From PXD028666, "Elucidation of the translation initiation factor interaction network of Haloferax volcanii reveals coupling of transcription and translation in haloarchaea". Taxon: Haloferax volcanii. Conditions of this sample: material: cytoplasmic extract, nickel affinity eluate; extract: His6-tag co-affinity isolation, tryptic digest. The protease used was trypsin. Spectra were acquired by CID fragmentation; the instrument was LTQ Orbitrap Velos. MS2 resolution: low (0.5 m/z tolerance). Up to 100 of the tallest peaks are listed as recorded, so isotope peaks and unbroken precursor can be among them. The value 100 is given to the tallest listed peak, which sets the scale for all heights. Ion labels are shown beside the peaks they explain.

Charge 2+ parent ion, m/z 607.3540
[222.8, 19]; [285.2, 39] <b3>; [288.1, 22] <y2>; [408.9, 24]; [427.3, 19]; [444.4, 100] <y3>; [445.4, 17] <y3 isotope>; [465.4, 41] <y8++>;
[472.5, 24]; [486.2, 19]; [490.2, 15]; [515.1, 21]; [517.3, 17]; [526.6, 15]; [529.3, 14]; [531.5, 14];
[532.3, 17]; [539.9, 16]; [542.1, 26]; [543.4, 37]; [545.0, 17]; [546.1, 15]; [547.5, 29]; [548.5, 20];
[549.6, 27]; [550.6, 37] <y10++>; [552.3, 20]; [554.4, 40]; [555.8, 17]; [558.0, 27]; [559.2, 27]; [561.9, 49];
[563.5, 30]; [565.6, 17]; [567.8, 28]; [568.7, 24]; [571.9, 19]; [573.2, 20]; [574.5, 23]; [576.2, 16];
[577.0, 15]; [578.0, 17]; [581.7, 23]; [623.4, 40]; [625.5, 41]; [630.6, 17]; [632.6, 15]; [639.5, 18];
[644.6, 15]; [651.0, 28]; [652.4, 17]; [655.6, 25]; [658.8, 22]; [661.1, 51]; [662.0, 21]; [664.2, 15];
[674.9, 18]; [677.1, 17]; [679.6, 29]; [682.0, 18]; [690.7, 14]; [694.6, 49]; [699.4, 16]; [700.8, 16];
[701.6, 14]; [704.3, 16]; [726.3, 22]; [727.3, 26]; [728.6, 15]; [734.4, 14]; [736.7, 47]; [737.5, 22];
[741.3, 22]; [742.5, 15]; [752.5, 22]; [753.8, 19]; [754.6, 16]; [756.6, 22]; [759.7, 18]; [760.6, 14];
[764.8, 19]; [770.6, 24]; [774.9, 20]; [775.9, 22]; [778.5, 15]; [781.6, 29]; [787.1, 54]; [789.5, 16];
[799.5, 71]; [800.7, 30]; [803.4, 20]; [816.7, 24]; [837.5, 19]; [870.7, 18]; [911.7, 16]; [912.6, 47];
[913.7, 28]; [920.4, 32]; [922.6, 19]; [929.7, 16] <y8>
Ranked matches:
1. NAVLGSLDRLR (prob. 99%)
PTMs: none; Molecular formula: C51H92N18O16; Precursor mass error: -0.3 ppm; Cleavages seen: 4 of 10; Observed mass: 1212.693 Da; Stretches of unproven order: A2-V3, L4-D8, L10-R11